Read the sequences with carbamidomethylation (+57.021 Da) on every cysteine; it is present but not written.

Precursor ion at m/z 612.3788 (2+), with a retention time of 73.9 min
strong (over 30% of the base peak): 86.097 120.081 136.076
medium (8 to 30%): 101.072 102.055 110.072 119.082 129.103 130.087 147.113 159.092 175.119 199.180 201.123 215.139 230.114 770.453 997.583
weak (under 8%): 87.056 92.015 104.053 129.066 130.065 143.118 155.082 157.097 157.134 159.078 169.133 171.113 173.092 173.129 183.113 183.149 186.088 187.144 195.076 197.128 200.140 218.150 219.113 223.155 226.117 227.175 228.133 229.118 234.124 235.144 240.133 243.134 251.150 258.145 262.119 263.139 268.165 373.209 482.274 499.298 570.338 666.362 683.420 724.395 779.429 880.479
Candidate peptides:
#1 ILGGLSIAPNLR (99%)
Mods: none | Molecular formula: C55H98N16O15 | Theoretical neutral mass: 1222.7398 Da | Bonds covered: 6 of 11 | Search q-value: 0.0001 | Protein match: Adenylyl-sulfate kinase (PANT1444_LOCUS11731, A0A7S0HQZ9) | Order not fixed by the main ion series: G3-L5, P9-L11
Fragment ions:
immonium L/I 86.097
immonium N 87.056
y1 175.119
a2 199.180
b2 227.175
int(LGG) 228.133
int(GLS-H2O) 240.133
int(GLS) 258.145
y4-NH3 482.274
y4 499.298
y5 570.338
y6 683.420
y7 770.453
y10 997.583

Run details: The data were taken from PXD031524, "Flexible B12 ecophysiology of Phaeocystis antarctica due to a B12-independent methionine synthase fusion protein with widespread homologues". The sample is from Phaeocystis antarctica. Tryptic digests of culture proteins; trap and C18 reverse-phase nano-LC (140 min gradient) on a Q Exactive Orbitrap, data-dependent top-10 MS2, label-free. Digest: trypsin. MS used: Q Exactive.